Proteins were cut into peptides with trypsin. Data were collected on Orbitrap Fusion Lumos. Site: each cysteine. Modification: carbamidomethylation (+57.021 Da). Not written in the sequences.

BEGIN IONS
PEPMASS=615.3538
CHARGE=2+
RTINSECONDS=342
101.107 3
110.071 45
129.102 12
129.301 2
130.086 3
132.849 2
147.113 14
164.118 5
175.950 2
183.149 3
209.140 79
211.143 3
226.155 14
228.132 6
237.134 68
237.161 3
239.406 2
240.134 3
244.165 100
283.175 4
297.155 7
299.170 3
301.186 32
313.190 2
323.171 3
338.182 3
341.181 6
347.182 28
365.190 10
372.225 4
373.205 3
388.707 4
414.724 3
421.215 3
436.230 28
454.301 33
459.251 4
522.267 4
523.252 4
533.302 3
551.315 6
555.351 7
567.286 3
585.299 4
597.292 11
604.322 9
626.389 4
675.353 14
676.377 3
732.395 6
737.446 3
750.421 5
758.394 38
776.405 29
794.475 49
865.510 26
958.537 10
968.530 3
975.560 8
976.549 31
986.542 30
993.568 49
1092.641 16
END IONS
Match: HVQAPAATPLPK
Assignment confidence: firm
Molecular formula: C56H92N16O15; Theoretical neutral mass: 1228.6928 Da; Error: +0.2 ppm; Bonds covered: 9 of 11; Neutral mass: 1228.693 Da
Explained peaks: 101.107 is Imm-K; 110.071 is Imm-H; 129.102 is y1-H2O; 130.086 is y1-NH3; 147.113 is y1; 183.149 is int(PL-CO); 209.140 is a2; 211.143 is int(PL); 226.155 is y2-H2O; 228.132 is int(VQ); 237.134 is b2; 240.134 is int(APA); 244.165 is y2; 297.155 is int(QAP); 299.170 is int(VQA); 338.182 is b7(2+); 341.181 is int(PAAT); 347.182 is b3-H2O; 365.190 is b3; 388.707 is b8(2+); 436.230 is b4; 454.301 is y4; 533.302 is b11-H2O(2+); 551.315 is int(PAATPL); 555.351 is y5; 604.322 is b6; 626.389 is y6; 675.353 is b7; 758.394 is b8-H2O; 776.405 is b8; 794.475 is y8; 865.510 is y9; 968.530 is b10-H2O; 975.560 is y10-H2O; 976.549 is y10-NH3; 986.542 is b10; 993.568 is y10; 1092.641 is y11